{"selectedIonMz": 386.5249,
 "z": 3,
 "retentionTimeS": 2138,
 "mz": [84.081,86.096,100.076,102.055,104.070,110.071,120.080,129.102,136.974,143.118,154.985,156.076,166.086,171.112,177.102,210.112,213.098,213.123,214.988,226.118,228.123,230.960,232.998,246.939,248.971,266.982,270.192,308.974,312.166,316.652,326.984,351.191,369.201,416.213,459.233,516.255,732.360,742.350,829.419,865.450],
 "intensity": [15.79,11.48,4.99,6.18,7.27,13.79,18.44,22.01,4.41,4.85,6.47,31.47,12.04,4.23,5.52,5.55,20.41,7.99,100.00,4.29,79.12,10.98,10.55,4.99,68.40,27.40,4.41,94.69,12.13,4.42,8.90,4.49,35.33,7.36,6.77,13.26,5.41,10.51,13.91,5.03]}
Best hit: ATKDPEGFVGH
Confidence: secure
Competing matches: none close
Mods: none
Formula: C51H76N14O17
Theoretical neutral mass: 1156.5513 Da
Explained intensity: 21%
Bonds covered: 6 of 10
Source protein: Prolyl 4-hydroxylase subunit alpha-1 (P4HA1, P13674)
Precursor neutral mass: 1156.553 Da
Order taken from the database: A1-D4, P5-E6
Fragment ions: 156.076: y1+; 213.098: y2+; 120.080: immonium F; 84.081: immonium K-NH3; 110.071: immonium H; 516.255: y5+; 312.166: y3+; 742.350: y7+; 416.213: b4+; 459.233: y4+; 102.055: immonium E

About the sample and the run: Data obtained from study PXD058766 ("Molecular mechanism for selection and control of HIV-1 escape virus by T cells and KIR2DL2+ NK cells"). The study's record names Homo sapiens and Human immunodeficiency virus 1. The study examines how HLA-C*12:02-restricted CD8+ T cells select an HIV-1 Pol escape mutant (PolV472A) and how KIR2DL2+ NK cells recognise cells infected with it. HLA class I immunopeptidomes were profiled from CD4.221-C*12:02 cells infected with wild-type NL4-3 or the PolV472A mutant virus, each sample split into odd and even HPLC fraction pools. Experimental condition: strain: CD4.221-C*12:02; material: B lymphoblastoid cells; treatment: HIV-1 NL4-3 infection; genotype: virus wild type; time: 3 days post infection; extract: HLA class I peptides (W6/32 immunoprecipitation); fraction: odd fraction pool. The peptides were analyzed without enzymatic digestion. Acquisition was done on Q Exactive HF.